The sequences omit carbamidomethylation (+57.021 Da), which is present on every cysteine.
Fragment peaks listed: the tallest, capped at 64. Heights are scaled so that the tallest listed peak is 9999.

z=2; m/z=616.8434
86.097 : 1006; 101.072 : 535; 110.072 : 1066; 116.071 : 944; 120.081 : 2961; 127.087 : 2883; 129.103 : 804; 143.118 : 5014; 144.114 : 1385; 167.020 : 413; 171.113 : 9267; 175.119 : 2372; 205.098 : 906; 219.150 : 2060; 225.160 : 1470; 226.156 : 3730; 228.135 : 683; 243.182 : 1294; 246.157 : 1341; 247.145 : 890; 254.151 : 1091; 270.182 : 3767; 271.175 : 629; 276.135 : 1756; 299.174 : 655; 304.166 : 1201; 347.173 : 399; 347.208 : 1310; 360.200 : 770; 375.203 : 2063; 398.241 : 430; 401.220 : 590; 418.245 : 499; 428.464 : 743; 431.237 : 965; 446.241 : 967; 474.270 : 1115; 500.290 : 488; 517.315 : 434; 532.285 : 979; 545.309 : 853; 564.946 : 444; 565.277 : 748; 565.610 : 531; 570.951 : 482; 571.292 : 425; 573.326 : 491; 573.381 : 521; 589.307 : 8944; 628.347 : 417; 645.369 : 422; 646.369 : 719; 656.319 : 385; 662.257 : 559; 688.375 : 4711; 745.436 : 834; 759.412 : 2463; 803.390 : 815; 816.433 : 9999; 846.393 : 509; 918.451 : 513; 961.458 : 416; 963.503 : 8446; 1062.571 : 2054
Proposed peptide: AVVFGAVGTAGQR, 0.99
Modified residues: none; Formula: C54H89N17O16; Precursor mass error: +4.0 ppm; Share of listed intensity explained: 70%; Protein: aldehyde dehydrogenase (NAD(+)) (NITINOP_2690, A0A0S4KWV5); Protein's organism: Candidatus Nitrospira; Observed mass: 1231.672 Da; Order taken from the database: A1-V2, G11-Q12
Identified fragments: y_9 at 816.433; b_2 at 171.113; y_6 at 589.307; y_10 at 963.503; a_2 at 143.118; y_7 at 688.375; b_3 at 270.182; Imm-F at 120.081; y_8 at 759.412; y_1 at 175.119; int(VFGA) at 375.203; int(VF-CO) at 219.150; y_11 at 1062.571; int(FGA) at 276.135; int(VFG) at 304.166; b_5 at 474.270; y_5 at 532.285; y_4 at 431.237; int(FG) at 205.098; int(VF) at 247.145; b_6 at 545.309; y_3 at 360.200; int(GAV) at 228.135; Imm-Q at 101.072; a_6 at 517.315; y_6-H2O at 571.292

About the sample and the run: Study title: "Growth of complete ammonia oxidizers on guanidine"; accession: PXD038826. The sample was sourced from Candidatus Nitrospira inopinata. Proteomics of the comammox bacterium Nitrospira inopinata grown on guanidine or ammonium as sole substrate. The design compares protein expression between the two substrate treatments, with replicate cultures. Proteolysis was carried out with trypsin. The instrument in this experiment was Q Exactive HF; ions were fragmented by HCD.